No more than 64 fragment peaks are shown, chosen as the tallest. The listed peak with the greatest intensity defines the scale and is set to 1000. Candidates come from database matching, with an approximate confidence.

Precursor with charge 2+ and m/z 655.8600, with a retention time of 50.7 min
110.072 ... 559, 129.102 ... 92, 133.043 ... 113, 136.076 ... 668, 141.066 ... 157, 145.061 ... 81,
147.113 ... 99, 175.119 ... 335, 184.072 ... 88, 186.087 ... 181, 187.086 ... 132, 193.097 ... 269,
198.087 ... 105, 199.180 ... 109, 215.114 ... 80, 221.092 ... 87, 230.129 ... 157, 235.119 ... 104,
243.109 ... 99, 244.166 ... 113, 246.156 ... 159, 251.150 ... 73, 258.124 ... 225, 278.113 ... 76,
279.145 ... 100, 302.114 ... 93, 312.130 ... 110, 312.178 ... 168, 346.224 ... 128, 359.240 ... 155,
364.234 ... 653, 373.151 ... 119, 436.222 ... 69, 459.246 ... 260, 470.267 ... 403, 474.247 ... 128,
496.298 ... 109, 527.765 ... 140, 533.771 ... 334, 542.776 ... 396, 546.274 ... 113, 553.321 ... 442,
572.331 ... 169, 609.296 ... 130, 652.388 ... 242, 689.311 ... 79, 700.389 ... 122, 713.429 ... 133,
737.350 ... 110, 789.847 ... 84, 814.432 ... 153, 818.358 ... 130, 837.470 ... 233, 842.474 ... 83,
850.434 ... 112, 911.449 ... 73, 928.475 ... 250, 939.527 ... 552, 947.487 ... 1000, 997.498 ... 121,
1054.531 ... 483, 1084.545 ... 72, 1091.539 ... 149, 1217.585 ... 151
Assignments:
147.113  y(1) +K
436.222  y(4) +SAM
737.350  y(7) +ATE
850.434  y(8) +L
947.487  y(9) +P
474.247  y(9)++
1084.545  y(10) +H
542.776  y(10)++
364.234  b(3) +IIH
129.102  y(1)-H2O
533.771  y(10)-H2O++
346.224  b(3)-H2O
199.180  a(2)
110.072  H immonium
Possible sequences:
  IIHPLATESAMK (0.99)
Calculated mass: 1309.7064 Da
Bonds covered: 6 of 11
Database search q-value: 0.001
Source protein: 60s ribosomal protein l25 (A0A0F7SFU4)
Precursor neutral mass: 1309.705 Da
Stretches of unproven order: A6-E8, S9-M11

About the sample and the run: Source organism: Phaffia rhodozyma. Recorded for this sample: strain: CBS 6938; genotype: wild type; material: cells; time: 12 h culture; extract: K-ε-GG ubiquitin remnant peptide enrichment. The sample was digested using trypsin. MS/MS on Q Exactive HF-X, fragmentation by HCD.